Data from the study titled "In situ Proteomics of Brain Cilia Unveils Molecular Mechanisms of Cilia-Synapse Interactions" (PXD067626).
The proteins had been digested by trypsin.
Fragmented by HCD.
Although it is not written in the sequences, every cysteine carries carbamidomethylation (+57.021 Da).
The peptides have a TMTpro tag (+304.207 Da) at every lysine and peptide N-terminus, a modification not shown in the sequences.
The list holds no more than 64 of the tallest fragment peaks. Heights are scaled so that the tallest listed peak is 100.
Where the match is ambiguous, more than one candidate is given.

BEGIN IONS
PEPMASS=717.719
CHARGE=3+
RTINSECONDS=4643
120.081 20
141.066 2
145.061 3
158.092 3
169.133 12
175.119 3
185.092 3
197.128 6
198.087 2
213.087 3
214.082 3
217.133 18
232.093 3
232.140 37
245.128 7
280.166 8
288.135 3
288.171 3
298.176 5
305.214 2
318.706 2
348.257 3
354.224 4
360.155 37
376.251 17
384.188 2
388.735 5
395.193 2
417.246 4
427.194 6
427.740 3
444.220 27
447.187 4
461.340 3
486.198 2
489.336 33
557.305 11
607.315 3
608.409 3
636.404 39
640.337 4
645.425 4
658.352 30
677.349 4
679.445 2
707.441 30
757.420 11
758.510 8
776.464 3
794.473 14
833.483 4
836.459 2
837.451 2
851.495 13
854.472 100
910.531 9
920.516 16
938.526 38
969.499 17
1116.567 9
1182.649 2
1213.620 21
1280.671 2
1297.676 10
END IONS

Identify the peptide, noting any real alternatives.
1) AIFASGSPFDPVTLPDGR, 99%

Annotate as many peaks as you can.
imm F (120.081), int(SG) (145.061), y1-NH3 (158.092), int(PV-CO) (169.133), y1 (175.119), int(SP) (185.092), int(PV) (197.128), int(DP) (213.087), int(SGS-H2O) (214.082), int(PF-CO) (217.133), int(SGS) (232.093), y2 (232.140), int(PF) (245.128), int(PVT-H2O) (280.166), int(PVT) (298.176), cleaved tag (305.214), a1 (348.257), int(PFD) (360.155), b1 (376.251), y4-NH3 (427.194), y8++ (427.740), y4 (444.220), int(SPFD) (447.187), a2 (461.340), b2 (489.336), y5 (557.305), y11++ (607.315), a3 (608.409), b3 (636.404), y6-H2O (640.337), y6 (658.352), a4 (679.445), b4 (707.441), y7 (757.420), b5-H2O (776.464), b5 (794.473), b6-H2O (833.483), y8-H2O (836.459), y8-NH3 (837.451), b6 (851.495), y8 (854.472), a7 (910.531), b7-H2O (920.516), b7 (938.526), y9 (969.499), y10 (1116.567), b9 (1182.649), y11 (1213.620), b10 (1297.676)

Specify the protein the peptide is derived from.
NADP-dependent malic enzyme (Me1, P06801), residues 428 to 445.